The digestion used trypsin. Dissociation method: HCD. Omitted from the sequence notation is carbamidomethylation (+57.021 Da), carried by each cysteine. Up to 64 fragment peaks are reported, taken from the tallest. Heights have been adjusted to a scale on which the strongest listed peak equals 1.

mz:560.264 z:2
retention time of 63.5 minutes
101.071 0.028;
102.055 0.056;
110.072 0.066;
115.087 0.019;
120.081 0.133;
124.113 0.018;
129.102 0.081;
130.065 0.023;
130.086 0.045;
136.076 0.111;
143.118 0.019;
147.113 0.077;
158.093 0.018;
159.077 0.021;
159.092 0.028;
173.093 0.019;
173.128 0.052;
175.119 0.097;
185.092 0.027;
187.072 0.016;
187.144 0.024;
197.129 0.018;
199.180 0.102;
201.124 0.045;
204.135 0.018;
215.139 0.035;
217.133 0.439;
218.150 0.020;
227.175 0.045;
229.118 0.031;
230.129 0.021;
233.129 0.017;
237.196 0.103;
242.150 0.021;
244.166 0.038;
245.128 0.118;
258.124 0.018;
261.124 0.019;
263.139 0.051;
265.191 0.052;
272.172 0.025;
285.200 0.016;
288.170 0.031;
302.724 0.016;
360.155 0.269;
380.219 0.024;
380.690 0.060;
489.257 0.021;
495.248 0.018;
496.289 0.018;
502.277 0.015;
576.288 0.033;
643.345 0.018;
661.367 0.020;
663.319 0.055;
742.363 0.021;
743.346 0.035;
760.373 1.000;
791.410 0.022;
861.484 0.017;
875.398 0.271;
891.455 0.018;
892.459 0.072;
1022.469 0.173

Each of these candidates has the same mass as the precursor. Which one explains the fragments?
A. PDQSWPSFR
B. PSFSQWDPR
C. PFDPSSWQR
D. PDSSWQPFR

C. A count of matched b and y ions gives 2 for A, 4 for B, 10 for C and 2 for D.

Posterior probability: 99%
Peak assignments:
imm. Q 101.071
imm. F 120.081
y1-NH3 158.093
imm. W 159.092
y1 175.119
int. PS 185.092
a2 217.133
b2 245.128
b3 360.155
y6++ 380.690
y3 489.257
y4 576.288
y5 663.319
y6-H2O 742.363
y6-NH3 743.346
y6 760.373
y7 875.398
y8 1022.469